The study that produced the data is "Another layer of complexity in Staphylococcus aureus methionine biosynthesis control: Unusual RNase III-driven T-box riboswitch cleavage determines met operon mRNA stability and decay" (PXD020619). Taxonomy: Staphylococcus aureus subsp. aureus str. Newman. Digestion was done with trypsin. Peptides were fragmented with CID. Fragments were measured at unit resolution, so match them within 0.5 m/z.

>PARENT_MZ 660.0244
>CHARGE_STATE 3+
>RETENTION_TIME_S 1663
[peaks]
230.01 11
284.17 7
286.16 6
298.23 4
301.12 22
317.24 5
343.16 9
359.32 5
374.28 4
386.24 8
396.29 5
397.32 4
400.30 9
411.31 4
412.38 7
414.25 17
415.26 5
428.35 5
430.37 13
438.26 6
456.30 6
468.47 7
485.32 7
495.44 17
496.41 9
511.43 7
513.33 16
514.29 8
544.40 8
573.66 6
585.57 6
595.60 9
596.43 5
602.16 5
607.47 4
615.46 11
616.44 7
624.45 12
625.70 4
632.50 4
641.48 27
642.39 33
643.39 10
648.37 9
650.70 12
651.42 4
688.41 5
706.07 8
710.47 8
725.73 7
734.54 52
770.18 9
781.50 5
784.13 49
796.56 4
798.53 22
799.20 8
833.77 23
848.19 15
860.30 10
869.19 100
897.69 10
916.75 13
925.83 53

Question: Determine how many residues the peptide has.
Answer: It contains 19 residues.

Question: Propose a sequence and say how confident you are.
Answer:
1. KIAVVGYGSQGHAHAQNLK - secure, 99%

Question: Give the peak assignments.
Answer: {"374.28": "y3", "412.38": "b4", "438.26": "b9++", "485.32": "y4-NH3", "511.43": "b5", "615.46": "y12-H2O++", "624.45": "y12++", "706.07": "y13++", "710.47": "y6", "734.54": "y14++", "781.50": "y7", "784.13": "y15++", "833.77": "y16++", "869.19": "y17++", "916.75": "b18++ or y18-H2O++", "925.83": "y18++"}

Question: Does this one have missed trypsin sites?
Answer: 1 missed: after K1.

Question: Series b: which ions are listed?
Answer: b4, b5 and b9.

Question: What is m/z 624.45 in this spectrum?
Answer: The ion y12++ gives the peak at m/z 624.45; it corresponds to the last 12 residues (GSQGHAHAQNLK), charge 2+.